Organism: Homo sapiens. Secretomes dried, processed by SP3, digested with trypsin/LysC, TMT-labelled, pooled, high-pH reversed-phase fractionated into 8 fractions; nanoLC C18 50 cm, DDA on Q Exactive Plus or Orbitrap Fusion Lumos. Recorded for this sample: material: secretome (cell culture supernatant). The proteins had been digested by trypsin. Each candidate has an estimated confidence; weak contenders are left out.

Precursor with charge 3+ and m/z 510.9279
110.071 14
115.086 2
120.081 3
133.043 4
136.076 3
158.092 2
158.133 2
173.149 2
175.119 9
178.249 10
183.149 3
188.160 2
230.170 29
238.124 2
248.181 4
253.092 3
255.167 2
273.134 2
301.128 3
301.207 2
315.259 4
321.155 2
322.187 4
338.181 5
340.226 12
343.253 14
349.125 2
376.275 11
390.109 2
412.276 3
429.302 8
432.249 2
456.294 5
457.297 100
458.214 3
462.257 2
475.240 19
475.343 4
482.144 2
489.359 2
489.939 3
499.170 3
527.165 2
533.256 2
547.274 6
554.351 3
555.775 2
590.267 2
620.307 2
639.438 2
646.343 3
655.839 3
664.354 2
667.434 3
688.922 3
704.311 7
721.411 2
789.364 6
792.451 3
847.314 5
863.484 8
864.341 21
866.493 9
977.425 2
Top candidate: (tmt)-INPIC(cam)NDHYR 0.99
Modified residues: a TMT 6/10/11-plex tag on the N-terminus and carbamidomethylation on C5
Calculated mass: 1529.7612 Da
Matched intensity: 67%
Protein's organism: Homo sapiens
Residues whose order the peaks leave open: none
Fragment assignments: 175.12 [y1 +R] | 338.18 [y2 +Y] | 475.24 [y3 +H] | 238.12 [y3^2] | 590.27 [y4 +D] | 704.31 [y5 +N] | 864.34 [y6 +C(cam)] | 977.43 [y7 +I] | 343.25 [b1 +(tmt)-I] | 457.30 [b2 +N] | 554.35 [b3 +P] | 667.43 [b4 +I] | 158.09 [y1-NH3] | 321.16 [y2-NH3] | 458.21 [y3-NH3] | 847.31 [y6-NH3] | 315.26 [a1] | 429.30 [a2] | 639.44 [a4] | 253.09 [int DH] | 273.13 [int HY-CO] | 301.13 [int HY] | 390.11 [int C(cam)ND] | 527.17 [int C(cam)NDH] | 110.07 [immonium H] | 133.04 [immonium C(cam)] | 136.08 [immonium Y] | 230.17 [cleaved tag]